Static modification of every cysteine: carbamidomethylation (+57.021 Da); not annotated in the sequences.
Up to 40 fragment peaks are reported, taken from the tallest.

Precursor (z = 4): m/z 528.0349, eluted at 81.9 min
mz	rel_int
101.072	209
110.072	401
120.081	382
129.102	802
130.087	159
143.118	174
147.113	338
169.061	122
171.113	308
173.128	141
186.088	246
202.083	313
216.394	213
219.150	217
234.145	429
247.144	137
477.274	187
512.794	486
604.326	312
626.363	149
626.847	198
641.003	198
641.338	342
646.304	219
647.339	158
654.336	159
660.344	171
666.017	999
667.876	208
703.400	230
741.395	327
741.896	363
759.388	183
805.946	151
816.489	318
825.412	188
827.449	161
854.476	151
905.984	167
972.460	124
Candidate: LGQAEKTELDAHLENLLSK (prob. 99%)
Modified residues: none; Molecular formula: C91H153N25O32; Explained intensity: 64%; Bonds covered: 13 of 18; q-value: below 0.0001; Order not shown by the fragments: A4-E5, T7-E8, L9-D10, E14-N15
Interpreted peaks:
- 147.113: y1
- 234.145: y2
- 703.400: y6
- 816.489: y7
- 477.274: y8++
- 512.794: y9++
- 626.847: y11++
- 741.896: y13++
- 805.946: y14++
- 905.984: y16++
- 604.326: y16+++
- 666.017: y18+++
- 171.113: b2
- 825.412: b15++
- 129.102: y1-H2O
- 130.087: y1-NH3
- 759.388: b14-H2O++
- 143.118: a2
- 186.088: internal-GQ
- 101.072: immonium Q
- 110.072: immonium H

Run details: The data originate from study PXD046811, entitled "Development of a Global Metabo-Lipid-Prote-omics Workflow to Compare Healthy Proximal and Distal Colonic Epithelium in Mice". The biological source of the sample is Mus musculus. Proteins were cut into peptides with trypsin. For these measurements the instrument was Q Exactive HF-X and fragmentation was done by HCD.